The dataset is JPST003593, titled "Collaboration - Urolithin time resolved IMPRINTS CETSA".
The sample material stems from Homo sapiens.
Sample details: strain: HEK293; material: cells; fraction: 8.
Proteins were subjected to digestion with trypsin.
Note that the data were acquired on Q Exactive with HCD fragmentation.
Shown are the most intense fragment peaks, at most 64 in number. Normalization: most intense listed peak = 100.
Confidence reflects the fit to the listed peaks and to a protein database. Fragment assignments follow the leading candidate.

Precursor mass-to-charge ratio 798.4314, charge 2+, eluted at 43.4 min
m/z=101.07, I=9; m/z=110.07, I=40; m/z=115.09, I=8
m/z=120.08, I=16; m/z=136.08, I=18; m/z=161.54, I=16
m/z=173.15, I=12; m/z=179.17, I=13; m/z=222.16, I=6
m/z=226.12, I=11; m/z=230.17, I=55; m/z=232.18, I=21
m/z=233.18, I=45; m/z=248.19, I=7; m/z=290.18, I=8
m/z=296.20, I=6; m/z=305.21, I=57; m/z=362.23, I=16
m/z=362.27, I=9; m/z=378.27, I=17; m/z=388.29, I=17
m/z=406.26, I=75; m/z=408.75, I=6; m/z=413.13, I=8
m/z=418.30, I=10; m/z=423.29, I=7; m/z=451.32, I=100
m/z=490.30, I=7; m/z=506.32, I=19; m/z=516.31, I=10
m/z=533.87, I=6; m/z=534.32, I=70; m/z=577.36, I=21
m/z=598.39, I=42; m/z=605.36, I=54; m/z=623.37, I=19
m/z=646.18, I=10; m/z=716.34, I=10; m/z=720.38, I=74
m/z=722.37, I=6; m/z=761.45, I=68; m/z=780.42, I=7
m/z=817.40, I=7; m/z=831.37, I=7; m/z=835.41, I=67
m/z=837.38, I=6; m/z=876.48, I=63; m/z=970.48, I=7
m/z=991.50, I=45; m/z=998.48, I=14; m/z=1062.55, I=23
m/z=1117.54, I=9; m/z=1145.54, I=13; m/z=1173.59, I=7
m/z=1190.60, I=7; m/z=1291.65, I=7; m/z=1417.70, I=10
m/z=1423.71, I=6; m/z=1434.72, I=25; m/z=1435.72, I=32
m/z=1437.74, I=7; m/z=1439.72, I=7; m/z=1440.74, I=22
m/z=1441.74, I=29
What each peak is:
y1 +K[+304.2071]	451.32
y2 +F	598.39
y3 +Y	761.45
y4 +D	876.48
y5 +N[+0.9840]	991.50
y6 +A	1062.55
y7 +Q	1190.60
b1 +[+304.2071]-T	406.26
b2 +Q	534.32
b3 +A	605.36
b4 +N[+0.9840]	720.38
b5 +D	835.41
b6 +Y	998.48
b7 +F	1145.54
b2-H2O	516.31
b5-H2O	817.40
a1	378.27
a2	506.32
a3	577.36
a6	970.48
a7	1117.54
immonium Q	101.07
immonium F	120.08
immonium Y	136.08
whole tag	305.21
Interpretation: [+304.2071]-TQAN[+0.9840]DYFK[+304.2071]
Assignment confidence: 99%
Not ruled out: n/a
Modified residues: a TMTpro tag on the N-terminus, deamidation on N4 and a TMTpro tag on K8
Molecular formula: C60[13C]14H112N12[15N]4O22
Theoretical neutral mass: 1594.8488 Da
Error: -0.4 ppm
Bonds covered: 7 of 7
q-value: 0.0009
From protein: Serine/threonine-protein phosphatase 5 (PPP5C, P53041)